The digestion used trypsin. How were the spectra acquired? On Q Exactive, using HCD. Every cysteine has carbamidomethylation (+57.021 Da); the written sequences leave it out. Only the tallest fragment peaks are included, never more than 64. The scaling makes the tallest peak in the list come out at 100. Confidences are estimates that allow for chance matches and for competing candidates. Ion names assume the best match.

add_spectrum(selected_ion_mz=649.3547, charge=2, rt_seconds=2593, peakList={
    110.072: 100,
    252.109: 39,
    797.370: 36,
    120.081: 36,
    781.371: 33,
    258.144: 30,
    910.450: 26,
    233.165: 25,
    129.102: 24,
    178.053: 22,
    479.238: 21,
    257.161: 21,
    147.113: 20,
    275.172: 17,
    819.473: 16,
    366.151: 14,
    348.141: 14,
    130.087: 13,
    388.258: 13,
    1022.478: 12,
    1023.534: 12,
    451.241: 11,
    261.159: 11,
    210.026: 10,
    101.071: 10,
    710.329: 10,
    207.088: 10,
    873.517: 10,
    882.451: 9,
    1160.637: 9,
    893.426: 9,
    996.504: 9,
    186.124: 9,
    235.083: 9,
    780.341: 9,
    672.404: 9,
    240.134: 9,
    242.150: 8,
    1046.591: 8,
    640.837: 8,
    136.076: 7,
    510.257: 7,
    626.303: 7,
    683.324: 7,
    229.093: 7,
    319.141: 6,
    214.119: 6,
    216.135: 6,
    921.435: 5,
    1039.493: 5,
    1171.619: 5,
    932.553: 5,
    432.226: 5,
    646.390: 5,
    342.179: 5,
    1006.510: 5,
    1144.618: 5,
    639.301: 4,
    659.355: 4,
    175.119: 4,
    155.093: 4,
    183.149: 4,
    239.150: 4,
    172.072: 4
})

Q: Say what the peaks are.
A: 147.113 y(1) +K, 275.172 y(2) +Q, 388.258 y(3) +L, 672.404 y(6) +GNI, 819.473 y(7) +F, 932.553 y(8) +I, 1046.591 y(9) +N, 1160.637 y(10) +N, 252.109 b(2) +HN, 366.151 b(3) +N, 479.238 b(4) +I, 626.303 b(5) +F, 683.324 b(6) +G, 797.370 b(7) +N, 910.450 b(8) +I, 1023.534 b(9) +L, 129.102 y(1)-H2O, 130.087 y(1)-NH3, 257.161 y(2)-H2O, 258.144 y(2)-NH3, 235.083 b(2)-NH3, 348.141 b(3)-H2O, 780.341 b(7)-NH3, 893.426 b(8)-NH3, 1006.510 b(9)-NH3, 451.241 a(4), 640.837 parent-NH3 2+, 172.072 internal-GN, 229.093 internal-NN, 233.165 internal-IF-CO, 242.150 internal-LQ, 261.159 internal-IF, 319.141 internal-FGN, 342.179 internal-NNI, 432.226 internal-NIFG, 101.071 immonium Q, 110.072 immonium H, 120.081 immonium F

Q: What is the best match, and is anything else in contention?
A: HNNIFGNILQK
Confidence: 0.99

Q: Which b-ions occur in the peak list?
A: b2, b3, b4, b5, b6, b7, b8 and b9.